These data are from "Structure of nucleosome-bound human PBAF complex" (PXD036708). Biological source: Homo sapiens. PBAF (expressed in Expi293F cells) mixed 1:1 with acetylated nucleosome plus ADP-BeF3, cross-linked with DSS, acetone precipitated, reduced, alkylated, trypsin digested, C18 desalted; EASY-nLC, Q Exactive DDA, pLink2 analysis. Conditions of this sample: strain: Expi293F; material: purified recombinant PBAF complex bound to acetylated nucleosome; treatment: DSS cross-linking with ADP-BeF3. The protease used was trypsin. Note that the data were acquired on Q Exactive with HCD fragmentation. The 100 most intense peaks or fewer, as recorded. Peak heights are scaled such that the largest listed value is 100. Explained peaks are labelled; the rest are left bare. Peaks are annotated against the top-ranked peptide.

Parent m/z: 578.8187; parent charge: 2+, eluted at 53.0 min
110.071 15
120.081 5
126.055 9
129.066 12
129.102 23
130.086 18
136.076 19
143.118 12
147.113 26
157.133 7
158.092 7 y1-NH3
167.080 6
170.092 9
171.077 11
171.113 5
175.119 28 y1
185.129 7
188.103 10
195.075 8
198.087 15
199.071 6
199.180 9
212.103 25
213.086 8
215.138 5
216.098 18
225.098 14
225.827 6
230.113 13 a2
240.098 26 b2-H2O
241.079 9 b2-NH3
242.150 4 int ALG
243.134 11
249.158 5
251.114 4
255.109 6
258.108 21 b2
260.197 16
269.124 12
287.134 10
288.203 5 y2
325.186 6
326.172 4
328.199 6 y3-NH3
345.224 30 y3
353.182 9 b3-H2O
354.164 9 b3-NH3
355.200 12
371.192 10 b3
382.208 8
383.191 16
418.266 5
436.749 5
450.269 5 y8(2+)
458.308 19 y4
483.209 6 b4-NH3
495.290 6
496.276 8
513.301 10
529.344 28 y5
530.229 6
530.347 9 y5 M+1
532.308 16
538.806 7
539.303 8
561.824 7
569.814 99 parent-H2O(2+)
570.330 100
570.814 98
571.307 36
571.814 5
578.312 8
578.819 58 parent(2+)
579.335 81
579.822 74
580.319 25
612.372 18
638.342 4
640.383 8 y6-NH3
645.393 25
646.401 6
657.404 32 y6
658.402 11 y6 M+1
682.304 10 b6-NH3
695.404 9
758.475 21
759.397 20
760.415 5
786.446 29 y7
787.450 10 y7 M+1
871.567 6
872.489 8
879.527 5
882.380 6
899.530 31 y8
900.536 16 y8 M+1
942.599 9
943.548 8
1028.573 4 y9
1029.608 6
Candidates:
* QELEQALGIR | 0.99
Mods: none; Cleavages seen: 9 of 9; Protein's organism: Homo sapiens
Likely co-fragmented peptide: QSALLINGTLK (2+, m/z 579.35): y1 147.113, b2 216.098, y2 260.197, b3 287.134, y4 418.266, b5 513.301, y5 532.308, y6 645.393, y7 758.475, y9 942.599